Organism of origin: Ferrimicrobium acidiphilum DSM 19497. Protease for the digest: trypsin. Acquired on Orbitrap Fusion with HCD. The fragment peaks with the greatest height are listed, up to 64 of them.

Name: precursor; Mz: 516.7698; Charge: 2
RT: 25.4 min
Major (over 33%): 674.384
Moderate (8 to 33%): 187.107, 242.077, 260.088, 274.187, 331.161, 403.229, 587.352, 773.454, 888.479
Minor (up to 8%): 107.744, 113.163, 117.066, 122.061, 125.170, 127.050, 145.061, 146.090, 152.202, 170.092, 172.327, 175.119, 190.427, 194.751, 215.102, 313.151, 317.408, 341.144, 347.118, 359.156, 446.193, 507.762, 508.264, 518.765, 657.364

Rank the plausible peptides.
GSDVSAIEVR
Confidence in the match: high, 99%

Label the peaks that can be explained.
117.066 = a2; 127.050 = b2-H2O; 145.061 = b2; 175.119 = y1; 187.107 = int VS; 215.102 = int DV; 242.077 = b3-H2O; 260.088 = b3; 274.187 = y2; 331.161 = a4; 341.144 = b4-H2O; 359.156 = b4; 403.229 = y3; 446.193 = b5; 507.762 = p-H2O++; 508.264 = p-H2O++ iso1; 587.352 = y5; 657.364 = y6-NH3; 674.384 = y6; 773.454 = y7; 888.479 = y8

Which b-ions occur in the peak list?
b2, b3, b4 and b5.

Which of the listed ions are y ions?
y1, y2, y3, y5, y6, y7 and y8.

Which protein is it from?
Vegetative protein 296 (sufC1, A0A0D8FYZ6), residues 113 to 122.

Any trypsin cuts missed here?
None.